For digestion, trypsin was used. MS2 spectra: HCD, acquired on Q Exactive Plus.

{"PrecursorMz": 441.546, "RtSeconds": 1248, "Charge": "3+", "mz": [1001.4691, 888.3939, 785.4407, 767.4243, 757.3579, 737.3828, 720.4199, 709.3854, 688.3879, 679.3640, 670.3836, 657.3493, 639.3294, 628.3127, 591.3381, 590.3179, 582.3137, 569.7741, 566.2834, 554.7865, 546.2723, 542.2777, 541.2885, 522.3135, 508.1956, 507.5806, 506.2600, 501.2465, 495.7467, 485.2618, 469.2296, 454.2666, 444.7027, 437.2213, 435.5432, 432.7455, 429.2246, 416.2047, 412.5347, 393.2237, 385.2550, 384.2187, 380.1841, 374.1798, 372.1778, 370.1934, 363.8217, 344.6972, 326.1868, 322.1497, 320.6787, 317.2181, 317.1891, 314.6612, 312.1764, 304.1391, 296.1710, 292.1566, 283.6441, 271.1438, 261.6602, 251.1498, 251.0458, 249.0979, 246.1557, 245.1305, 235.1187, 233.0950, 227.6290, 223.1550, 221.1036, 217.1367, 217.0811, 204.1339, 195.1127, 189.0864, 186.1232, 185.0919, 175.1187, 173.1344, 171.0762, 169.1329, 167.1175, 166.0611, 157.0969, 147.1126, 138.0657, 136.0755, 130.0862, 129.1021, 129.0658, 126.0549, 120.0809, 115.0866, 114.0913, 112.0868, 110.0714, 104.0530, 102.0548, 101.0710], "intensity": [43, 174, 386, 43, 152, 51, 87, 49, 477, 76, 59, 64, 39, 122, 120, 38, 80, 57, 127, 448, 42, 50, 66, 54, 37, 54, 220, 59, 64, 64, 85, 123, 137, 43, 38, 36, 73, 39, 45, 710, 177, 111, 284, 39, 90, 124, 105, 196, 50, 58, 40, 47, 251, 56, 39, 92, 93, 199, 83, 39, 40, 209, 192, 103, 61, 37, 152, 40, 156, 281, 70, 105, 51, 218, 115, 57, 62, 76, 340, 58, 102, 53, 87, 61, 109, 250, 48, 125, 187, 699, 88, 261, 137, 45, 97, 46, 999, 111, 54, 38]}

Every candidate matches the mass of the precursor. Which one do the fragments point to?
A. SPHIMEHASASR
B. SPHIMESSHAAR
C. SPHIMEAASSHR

The answer is B.

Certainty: firm, 99%
Marked peaks: Imm-E 102.0548; Imm-M 104.0530; Imm-H 110.0714; Imm-R-NH3 112.0868; a2 157.0969; y1 175.1187; b2 185.0919; y4^2 227.6290; y2 246.1557; y5^2 271.1438; b5^2 283.6441; b3-H2O 304.1391; y6^2 314.6612; y3 317.1891; b3 322.1497; y10^3 380.1841; y11^3 412.5347; precursor-H2O^3 435.5432; y4-NH3 437.2213; y8^2 444.7027; y9^2 501.2465; y5 541.2885; b5 566.2834; y10^2 569.7741; y6 628.3127; y7 757.3579; y8 888.3939; y9 1001.4691